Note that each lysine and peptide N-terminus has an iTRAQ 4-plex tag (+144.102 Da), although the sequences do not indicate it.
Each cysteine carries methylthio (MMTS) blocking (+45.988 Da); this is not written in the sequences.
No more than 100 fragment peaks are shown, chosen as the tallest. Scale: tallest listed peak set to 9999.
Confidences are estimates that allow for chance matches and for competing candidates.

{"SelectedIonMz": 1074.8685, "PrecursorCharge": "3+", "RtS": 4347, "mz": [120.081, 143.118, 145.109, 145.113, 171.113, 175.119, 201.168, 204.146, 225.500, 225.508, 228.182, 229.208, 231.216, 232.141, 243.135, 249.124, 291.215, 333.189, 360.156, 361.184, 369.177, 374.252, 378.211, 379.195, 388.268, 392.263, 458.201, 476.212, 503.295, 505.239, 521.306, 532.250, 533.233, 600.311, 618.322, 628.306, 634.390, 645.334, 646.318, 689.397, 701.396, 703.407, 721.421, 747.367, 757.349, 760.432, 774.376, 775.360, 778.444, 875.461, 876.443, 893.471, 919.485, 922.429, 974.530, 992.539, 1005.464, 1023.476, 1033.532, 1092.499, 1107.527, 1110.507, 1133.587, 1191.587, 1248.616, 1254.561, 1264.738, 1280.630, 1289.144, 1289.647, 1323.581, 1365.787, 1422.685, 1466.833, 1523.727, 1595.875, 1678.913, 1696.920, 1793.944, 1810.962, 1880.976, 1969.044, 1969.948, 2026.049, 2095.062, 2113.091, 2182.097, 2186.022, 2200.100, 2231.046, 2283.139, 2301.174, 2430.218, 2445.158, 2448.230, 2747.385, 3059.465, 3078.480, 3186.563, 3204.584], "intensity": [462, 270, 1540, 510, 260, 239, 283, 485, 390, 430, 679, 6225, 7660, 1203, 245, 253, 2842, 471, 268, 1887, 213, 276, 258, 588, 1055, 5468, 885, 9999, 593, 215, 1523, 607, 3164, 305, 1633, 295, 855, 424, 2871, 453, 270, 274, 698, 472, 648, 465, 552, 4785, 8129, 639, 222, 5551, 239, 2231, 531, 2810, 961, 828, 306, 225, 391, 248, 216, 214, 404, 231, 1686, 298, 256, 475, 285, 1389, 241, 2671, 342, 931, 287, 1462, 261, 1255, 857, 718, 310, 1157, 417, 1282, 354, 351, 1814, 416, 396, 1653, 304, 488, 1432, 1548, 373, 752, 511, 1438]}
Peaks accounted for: 291.22 = y1 +K, 392.26 = y2 +T, 521.31 = y3 +E, 634.39 = y4 +L, 721.42 = y5 +S, 778.44 = y6 +G, 893.47 = y7 +N(deam), 992.54 = y8 +V, 1264.74 = y9 +K, 1365.79 = y10 +T, 1466.83 = y11 +T, 1595.88 = y12 +E, 1696.92 = y13 +T, 1810.96 = y14 +N, 1969.04 = y16 +SA, 2026.05 = y17 +G, 2113.09 = y18 +S, 2301.17 = y20 +TS, 2448.23 = y21 +F, 1289.14 = y22^2 +E, 2747.39 = y24 +GL, 232.14 = b1 +S, 361.18 = b2 +E, 532.25 = b4 +NG, 645.33 = b5 +L, 774.38 = b6 +E, 374.25 = y2-H2O, 503.30 = y3-H2O, 703.41 = y5-H2O, 760.43 = y6-H2O, 875.46 = y7-H2O, 876.44 = y7-NH3, 974.53 = y8-H2O, 1678.91 = y13-H2O, 1793.94 = y14-NH3, 2095.06 = y18-H2O, 2182.10 = y19-H2O, 2283.14 = y20-H2O, 2430.22 = y21-H2O, 1280.63 = y22-NH3^2, 458.20 = b3-NH3, 628.31 = b5-NH3, 757.35 = b6-NH3, 1005.46 = b8-NH3, 1092.50 = b9-NH3, 1323.58 = b12-NH3, 204.15 = a1, 333.19 = a2, 143.12 = int. GL-CO, 171.11 = int. GL, 243.14 = int. LE, 249.12 = int. FT, 120.08 = imm F, 145.11 = intact tag, 1289.65 = y22^2 isotope
First choice: SENGLEFTSSGSANTETTKVN(deam)GSLETK isolated at M+1
Posterior probability: 0.50
Alternative assignments: SEN(deam)GLEFTSSGSANTETTKVNGSLETK isolated at M+1 [0.35]
From protein: Non-selective voltage-gated ion channel VDAC1 (Vdac1, Q60932); Location: 48-74

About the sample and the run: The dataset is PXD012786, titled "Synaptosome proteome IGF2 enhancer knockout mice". The sample material stems from Mus musculus. Recorded for this sample: strain: 129S1 background; material: striatal synaptosomes; itraq channels: wild type and Igf2 enhancer knockout striatum pools. Proteins were cut into peptides with trypsin. Instrument used: Q Exactive.